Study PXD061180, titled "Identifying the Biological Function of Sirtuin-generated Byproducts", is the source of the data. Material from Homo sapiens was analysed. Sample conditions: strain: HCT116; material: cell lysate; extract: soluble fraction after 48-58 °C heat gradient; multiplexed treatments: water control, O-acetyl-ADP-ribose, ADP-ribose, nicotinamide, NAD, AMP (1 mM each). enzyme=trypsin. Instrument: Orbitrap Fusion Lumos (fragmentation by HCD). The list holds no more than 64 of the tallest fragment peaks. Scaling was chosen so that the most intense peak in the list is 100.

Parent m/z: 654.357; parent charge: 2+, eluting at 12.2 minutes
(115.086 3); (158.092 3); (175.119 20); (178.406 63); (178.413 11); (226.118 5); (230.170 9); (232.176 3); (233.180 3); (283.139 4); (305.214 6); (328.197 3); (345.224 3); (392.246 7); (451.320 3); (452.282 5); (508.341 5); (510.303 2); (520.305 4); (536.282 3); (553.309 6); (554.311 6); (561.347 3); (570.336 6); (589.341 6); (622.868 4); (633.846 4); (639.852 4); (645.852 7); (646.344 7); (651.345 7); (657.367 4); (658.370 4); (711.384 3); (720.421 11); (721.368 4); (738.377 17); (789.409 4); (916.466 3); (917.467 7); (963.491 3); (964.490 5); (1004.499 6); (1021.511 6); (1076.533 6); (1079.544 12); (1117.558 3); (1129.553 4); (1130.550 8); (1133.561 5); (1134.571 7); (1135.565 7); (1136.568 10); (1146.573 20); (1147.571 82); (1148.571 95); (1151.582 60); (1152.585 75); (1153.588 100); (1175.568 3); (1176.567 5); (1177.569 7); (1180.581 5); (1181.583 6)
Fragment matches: 158.092: y(1)-NH3, 175.119: y(1), 305.214: tag ion, 328.197: y(3)-NH3, 345.224: y(3), 392.246: b(1), 520.305: b(2), 553.309: y(5)-NH3, 570.336: y(5), 651.345: b(3), 657.367: y(6), 738.377: b(4), 916.466: y(8), 963.491: b(6)
Ranking: {"(+304.21)-SQMSPQGLR": "90%"}
PTMs: a TMTpro tag on the N-terminus; Theoretical neutral mass: 1306.6988 Da; Share of listed intensity explained: 11%; Cleavages seen: 6 of 8; Taxon: Homo sapiens; Measured neutral mass: 1306.699 Da